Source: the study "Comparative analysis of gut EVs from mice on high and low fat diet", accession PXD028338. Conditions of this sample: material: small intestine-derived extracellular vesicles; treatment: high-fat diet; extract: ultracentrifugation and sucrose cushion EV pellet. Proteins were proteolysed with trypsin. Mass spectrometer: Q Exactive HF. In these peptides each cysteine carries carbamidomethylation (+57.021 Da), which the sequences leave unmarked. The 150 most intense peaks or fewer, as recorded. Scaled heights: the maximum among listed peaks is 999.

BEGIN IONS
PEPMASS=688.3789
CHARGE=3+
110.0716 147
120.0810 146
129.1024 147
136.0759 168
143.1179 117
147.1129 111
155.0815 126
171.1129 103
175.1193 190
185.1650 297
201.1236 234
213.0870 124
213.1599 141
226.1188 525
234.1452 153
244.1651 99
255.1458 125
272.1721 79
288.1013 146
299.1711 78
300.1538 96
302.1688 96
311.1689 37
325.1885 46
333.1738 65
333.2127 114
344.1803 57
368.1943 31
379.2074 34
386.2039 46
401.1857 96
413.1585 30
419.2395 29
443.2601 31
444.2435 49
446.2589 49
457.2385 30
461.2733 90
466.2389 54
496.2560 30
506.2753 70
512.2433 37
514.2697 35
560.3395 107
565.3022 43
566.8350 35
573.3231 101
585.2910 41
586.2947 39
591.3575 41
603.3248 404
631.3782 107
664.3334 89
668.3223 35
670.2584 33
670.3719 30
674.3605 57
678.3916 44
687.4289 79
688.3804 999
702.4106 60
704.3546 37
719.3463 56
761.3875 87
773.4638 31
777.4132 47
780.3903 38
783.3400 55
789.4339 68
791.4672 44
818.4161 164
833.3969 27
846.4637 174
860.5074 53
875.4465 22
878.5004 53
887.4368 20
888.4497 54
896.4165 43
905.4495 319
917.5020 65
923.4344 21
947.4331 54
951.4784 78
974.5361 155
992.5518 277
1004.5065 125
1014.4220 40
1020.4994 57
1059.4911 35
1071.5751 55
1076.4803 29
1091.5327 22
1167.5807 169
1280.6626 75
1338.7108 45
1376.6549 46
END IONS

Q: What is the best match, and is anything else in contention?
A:
- VLLGAHSLSNPGAGSAAVQVSK	high, 99%

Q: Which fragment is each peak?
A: 147.1129 -> y1; 234.1452 -> y2; 333.2127 -> y3; 461.2733 -> y4; 560.3395 -> y5; 631.3782 -> y6; 702.4106 -> y7; 789.4339 -> y8; 846.4637 -> y9; 917.5020 -> y10; 974.5361 -> y11; 1071.5751 -> y12; 213.1599 -> b2; 591.3575 -> b6; 678.3916 -> b7; 791.4672 -> b8; 878.5004 -> b9; 992.5518 -> b10; 129.1024 -> y1-H2O; 443.2601 -> y4-H2O; 444.2435 -> y4-NH3; 773.4638 -> b8-H2O; 860.5074 -> b9-H2O; 565.3022 -> b12-NH3^2+; 185.1650 -> a2; 688.3804 -> p^3+; 226.1188 -> internal-PGA; 299.1711 -> internal-AVQ; 379.2074 -> internal-LGAH; 110.0716 -> imm. H

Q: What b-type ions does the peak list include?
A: b2, b6, b7, b8, b9 and b10.

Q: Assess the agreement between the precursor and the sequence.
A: That is an error of -1.1 ppm, since the calculated m/z is 688.3796.

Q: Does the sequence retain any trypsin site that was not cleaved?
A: No site was missed.

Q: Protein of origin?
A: Chymotrypsin-like elastase family member 2A (Cela2a, P05208), residues 85 to 106.